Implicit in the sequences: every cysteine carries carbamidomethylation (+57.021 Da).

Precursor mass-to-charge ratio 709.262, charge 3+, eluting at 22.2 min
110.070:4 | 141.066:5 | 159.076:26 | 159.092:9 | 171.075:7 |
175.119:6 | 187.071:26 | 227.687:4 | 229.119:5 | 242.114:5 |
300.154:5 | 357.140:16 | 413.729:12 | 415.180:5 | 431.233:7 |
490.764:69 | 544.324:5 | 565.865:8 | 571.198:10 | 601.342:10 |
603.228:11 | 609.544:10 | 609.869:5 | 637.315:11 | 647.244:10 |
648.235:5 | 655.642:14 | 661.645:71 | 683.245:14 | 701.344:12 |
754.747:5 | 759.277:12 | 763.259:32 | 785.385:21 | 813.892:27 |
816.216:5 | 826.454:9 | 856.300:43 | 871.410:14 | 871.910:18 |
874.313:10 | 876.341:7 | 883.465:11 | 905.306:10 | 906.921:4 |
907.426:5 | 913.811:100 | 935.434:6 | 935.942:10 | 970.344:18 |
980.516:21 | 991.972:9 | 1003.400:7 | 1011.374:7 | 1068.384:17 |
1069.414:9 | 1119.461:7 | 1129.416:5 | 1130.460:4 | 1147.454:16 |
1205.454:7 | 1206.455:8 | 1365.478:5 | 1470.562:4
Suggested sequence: DAIDWCCHGHDCCYTR - very high, 99%
Modifications: only the fixed ones
Molecular formula: C85H120N28O29S4
Share of listed intensity explained: 44%
Bonds covered: 11 of 15
Precursor neutral mass: 2124.764 Da
Explained peaks:
| m/z | ion |
|---|---|
| 110.07 | imm. H |
| 159.08 | a2 |
| 159.09 | imm. W |
| 175.12 | y1 |
| 187.07 | b2 |
| 229.12 | internal ID |
| 300.15 | b3 |
| 415.18 | b4 |
| 603.23 | y9++ |
| 609.54 | y13+++ |
| 683.25 | y10++ |
| 754.75 | y11-NH3++ |
| 759.28 | y5 |
| 763.26 | y11++ |
| 856.30 | y12++ |
| 874.31 | y6 |
| 905.31 | y13-NH3++ |
| 913.81 | y13++ |
| 970.34 | y14++ |
| 1011.37 | y7 |
| 1068.38 | y8 |
| 1205.45 | y9 |
| 1206.46 | y9 iso1 |
| 1365.48 | y10 |

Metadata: The origin of the sample is Homo sapiens. Sample details: material: colon biopsy tissue; clinical group: severe ulcerative colitis; treatment: none (no infliximab history). The digestion used trypsin. Instrument: Orbitrap Exploris 480 (fragmentation by HCD).